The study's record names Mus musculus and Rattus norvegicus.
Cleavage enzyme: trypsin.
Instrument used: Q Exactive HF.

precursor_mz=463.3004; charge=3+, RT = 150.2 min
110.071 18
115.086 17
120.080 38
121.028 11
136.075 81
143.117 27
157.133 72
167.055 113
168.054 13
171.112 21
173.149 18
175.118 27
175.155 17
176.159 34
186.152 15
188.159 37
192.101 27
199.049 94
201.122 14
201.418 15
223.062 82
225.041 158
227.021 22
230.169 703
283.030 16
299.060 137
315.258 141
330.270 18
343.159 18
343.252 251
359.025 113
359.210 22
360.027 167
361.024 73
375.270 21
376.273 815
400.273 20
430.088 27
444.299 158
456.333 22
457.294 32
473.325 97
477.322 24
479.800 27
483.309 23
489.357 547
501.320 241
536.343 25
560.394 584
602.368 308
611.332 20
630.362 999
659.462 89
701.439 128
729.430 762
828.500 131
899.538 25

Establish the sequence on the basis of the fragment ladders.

Neutral precursor mass: 1386.879 Da, from m/z 463.3004 at charge 3+.

The y ladder begins at 19.018 (water plus a proton) and is read from the C-terminus:
y1 376.273: +357.255 = K(+229.16)
y2 489.357: +113.084 = L/I
y3 560.394: +71.037 = A
y4 659.462: +99.068 = V
From the final y ion to the full peptide (MH+): 728.42 = residues left unassigned

b series | from N-terminus | start H+ (1.007):
b1 343.252: +342.245 = L/I with the terminal +229.16
b2 444.299: +101.047 = T
b3 501.320: +57.021 = G
b4 630.362: +129.042 = E
b5 729.430: +99.068 = V
b6 828.500: +99.070 = V
b7 899.538: +71.038 = A
Gap from the last b ion to MH+ - H2O: 470.34 = a gap, perhaps K(+229.16) + L/I

Sequence matched: (+229.16)-LTGEVVALK(+229.16) (theoretical mass 1386.885 Da). The masses do not tell L from I, so that choice is not read from the ladders.

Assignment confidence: secure, 99%
Annotation: {"y(1)": 376.273, "y(2)": 489.357, "y(3)": 560.394, "y(4)": 659.462, "b(1)": 343.252, "b(2)": 444.299, "b(3)": 501.320, "b(4)": 630.362, "b(5)": 729.430, "b(6)": 828.500, "b(7)": 899.538, "b(3)-H2O": 483.309, "a(1)": 315.258, "a(3)": 473.325, "a(4)": 602.368, "a(5)": 701.439, "prec-H2O 3+": 457.294, "internal VA-CO": 143.117, "internal VA": 171.112, "tag ion": 230.169}